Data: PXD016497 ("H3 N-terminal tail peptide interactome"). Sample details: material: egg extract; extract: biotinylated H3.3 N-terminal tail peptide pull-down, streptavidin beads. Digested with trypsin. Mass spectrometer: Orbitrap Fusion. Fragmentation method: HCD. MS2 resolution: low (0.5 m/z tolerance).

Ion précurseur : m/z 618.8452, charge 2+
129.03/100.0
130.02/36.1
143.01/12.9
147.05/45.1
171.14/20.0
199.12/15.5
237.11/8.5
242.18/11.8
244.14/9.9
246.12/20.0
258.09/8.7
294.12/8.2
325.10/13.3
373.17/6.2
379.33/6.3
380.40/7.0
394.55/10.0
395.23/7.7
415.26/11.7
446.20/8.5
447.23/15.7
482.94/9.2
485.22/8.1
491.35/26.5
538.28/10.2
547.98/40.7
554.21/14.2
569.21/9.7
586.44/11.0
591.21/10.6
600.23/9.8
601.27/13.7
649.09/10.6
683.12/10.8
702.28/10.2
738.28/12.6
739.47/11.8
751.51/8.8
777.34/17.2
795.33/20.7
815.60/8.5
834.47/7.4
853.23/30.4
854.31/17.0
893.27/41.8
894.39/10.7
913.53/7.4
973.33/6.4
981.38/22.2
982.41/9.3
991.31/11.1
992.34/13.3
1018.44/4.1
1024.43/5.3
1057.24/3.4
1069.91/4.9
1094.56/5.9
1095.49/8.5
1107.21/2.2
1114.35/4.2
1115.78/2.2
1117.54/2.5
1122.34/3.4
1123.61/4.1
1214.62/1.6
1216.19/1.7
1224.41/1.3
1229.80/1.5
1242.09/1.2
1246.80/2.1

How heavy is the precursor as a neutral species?
Subtract 1.00728 from the m/z and multiply the result by 2: 1235.676 Da.

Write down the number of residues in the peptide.
Residues: 11.

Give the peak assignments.
- 147.05: y1
- 246.12: y2
- 446.20: y4
- 738.28: y6
- 853.23: y7
- 981.38: y8
- 491.35: y8^2
- 1094.56: y9
- 547.98: y9^2
- 143.01: b2
- 991.31: b9
- 129.03: y1-18
- 973.33: b9-18
- 854.31: y7 13C
- 982.41: y8 13C

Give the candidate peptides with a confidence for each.
1. AALKDYETVVK, 99%

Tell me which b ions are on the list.
b2 and b9.

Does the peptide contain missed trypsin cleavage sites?
It contains 1, located after K4.